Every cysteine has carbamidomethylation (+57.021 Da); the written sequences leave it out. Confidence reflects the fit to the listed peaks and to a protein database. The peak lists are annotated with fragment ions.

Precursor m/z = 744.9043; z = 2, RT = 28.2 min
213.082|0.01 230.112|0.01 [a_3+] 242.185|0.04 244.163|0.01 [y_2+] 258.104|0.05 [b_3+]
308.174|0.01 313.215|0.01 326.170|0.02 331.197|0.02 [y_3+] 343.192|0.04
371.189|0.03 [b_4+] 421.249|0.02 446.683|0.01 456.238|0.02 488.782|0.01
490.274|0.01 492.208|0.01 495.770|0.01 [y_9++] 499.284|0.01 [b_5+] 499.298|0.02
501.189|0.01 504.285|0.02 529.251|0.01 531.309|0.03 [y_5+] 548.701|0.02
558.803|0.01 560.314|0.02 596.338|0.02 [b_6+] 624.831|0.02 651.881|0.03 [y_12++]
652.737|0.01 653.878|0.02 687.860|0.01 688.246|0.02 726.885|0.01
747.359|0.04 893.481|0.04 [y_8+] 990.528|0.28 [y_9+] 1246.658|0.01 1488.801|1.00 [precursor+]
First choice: ADALKPTFNSLSPK
Reliability: 99%
Elemental formula: C67H109N17O21 | Monoisotopic mass: 1487.7984 Da | Share of listed intensity explained: 76% | Bonds covered: 8 of 13 | Protein's organism: Caulobacter vibrioides | Neutral mass: 1487.794 Da | Order taken from the database: A1-D2, T7-N9, S10-L11, P13-K14

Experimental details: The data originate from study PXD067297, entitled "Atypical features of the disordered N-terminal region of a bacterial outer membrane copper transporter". In terms of species, the sample is from Caulobacter vibrioides NA1000. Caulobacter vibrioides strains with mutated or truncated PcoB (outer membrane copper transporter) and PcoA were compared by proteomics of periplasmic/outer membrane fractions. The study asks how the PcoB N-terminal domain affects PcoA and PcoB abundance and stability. Experimental condition: strain: NA1000; medium: PYE. Proteins were cut into peptides with trypsin. Mass spectrometer: timsTOF Pro.